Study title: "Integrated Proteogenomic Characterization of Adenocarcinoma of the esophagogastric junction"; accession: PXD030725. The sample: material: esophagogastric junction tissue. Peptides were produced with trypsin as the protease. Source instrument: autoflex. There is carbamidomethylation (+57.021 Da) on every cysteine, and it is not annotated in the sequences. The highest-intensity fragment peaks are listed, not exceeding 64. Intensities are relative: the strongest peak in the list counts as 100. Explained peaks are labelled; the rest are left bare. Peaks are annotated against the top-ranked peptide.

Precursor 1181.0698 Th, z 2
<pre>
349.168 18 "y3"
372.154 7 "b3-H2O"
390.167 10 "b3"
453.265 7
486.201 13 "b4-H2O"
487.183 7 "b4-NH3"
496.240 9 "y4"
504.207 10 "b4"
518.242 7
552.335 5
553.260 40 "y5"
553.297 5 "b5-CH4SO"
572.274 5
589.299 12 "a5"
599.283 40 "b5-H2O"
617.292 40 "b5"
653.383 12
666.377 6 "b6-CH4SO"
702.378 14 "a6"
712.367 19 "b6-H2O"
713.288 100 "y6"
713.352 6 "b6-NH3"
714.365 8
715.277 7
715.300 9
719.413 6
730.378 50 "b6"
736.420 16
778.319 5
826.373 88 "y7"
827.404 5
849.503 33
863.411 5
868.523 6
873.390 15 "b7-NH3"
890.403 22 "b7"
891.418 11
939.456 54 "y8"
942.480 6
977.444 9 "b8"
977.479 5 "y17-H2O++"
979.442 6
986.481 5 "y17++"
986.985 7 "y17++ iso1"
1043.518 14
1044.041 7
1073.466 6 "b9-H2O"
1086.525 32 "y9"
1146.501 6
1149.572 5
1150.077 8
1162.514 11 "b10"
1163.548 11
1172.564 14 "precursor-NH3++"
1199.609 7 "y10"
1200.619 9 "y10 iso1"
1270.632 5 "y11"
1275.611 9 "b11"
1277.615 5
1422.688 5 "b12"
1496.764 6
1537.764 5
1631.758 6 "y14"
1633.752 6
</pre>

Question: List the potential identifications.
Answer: EM[+15.9949]LNLLCSNALFIICGFDSK (confidence 0.99)

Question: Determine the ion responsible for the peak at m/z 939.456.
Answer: m/z 939.456 is y8: the last 8 residues (IICGFDSK), charge 1+.

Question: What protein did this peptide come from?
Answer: Gastric triacylglycerol lipase (LIPF, P07098), residues 249 to 268.

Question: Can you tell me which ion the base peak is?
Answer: The signal at m/z 713.288 is annotated y6: the last 6 residues (CGFDSK), charge 1+.